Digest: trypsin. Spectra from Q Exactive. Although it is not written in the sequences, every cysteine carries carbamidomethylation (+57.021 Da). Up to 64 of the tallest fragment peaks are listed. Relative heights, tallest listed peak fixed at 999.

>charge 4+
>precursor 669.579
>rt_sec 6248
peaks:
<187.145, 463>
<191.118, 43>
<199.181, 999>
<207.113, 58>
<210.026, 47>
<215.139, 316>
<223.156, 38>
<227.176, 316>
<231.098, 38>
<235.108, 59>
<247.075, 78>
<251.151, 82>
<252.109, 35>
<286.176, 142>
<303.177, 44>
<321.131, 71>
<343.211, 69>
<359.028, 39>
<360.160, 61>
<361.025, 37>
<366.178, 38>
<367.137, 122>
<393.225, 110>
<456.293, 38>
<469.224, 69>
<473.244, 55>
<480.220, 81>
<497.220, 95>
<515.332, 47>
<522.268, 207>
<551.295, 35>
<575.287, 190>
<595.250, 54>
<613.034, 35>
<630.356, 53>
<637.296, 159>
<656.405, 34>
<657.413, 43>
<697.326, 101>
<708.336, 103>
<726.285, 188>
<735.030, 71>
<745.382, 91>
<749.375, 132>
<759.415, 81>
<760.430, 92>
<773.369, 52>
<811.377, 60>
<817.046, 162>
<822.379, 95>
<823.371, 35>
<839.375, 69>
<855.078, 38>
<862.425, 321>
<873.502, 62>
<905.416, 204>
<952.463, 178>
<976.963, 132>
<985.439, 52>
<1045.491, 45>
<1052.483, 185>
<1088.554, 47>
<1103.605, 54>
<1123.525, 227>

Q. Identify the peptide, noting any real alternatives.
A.
1. LIMDLHNDPELRDKYNADEAFR (prob. 99%)

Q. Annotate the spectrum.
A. 199.181 = a2, 223.156 = internal LH-CO, 227.176 = b2, 247.075 = internal MD, 251.151 = internal LH, 252.109 = internal HN, 360.160 = internal IMD, 366.178 = internal DLH, 367.137 = internal HND, 393.225 = y3, 473.244 = b4, 480.220 = internal DLHN, 497.220 = internal MDLH, 522.268 = y4, 575.287 = y14+++, 613.034 = y20++++, 637.296 = y5, 697.326 = y17+++, 708.336 = y6, 735.030 = y18+++, 749.375 = y12++, 773.369 = y19+++, 817.046 = y20+++, 822.379 = y7, 862.425 = y14++, 952.463 = b8, 976.963 = y16++, 985.439 = y8, 1045.491 = y17++